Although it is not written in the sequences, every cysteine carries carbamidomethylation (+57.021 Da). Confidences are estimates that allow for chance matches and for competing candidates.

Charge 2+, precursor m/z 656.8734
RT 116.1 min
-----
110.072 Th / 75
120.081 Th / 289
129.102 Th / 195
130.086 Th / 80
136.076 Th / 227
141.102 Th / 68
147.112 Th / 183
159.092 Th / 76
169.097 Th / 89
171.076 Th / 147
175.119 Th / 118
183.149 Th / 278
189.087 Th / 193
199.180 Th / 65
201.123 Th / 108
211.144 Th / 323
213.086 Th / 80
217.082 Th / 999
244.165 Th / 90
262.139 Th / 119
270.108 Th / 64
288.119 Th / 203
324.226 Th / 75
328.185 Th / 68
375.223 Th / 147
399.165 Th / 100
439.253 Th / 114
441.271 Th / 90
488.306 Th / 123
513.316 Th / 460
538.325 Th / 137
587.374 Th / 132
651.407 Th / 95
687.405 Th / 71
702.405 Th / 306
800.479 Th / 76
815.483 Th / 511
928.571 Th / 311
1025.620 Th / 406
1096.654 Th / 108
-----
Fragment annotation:
- 147.112: y1 +K
- 262.139: y2 +D
- 375.223: y3 +L
- 488.306: y4 +I
- 587.374: y5 +V
- 702.405: y6 +D
- 815.483: y7 +I
- 928.571: y8 +L
- 1025.620: y9 +P
- 513.316: y9 2+
- 1096.654: y10 +A
- 217.082: b2 +TD
- 288.119: b3 +A
- 129.102: y1-H2O
- 130.086: y1-NH3
- 270.108: b3-H2O
- 189.087: a2
- 141.102: int AP-CO
- 169.097: int AP
- 183.149: int PL-CO
- 211.144: int PL
- 324.226: int PLI
- 328.185: int IDV
- 439.253: int PLID
- 441.271: int LIDV
- 538.325: int PLIDV
- 651.407: int PLIDVI
Top candidate: TDAPLIDVILDK (prob. 99%)
PTMs: none; Formula: C59H101N13O20; Monoisotopic mass: 1311.7286 Da; Precursor error: +2.8 ppm; Protein's organism: Bacillus atrophaeus; Precursor neutral mass: 1311.732 Da

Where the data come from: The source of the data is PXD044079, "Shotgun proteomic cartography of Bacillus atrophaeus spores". Sampled organism(s): Bacillus atrophaeus ATCC 9372. Recorded for this sample: strain: ATCC 9372; material: spores; extract: SDS-PAGE single band, trypsin digest. Proteins were cut into peptides with trypsin. Acquisition was done on Q Exactive HF.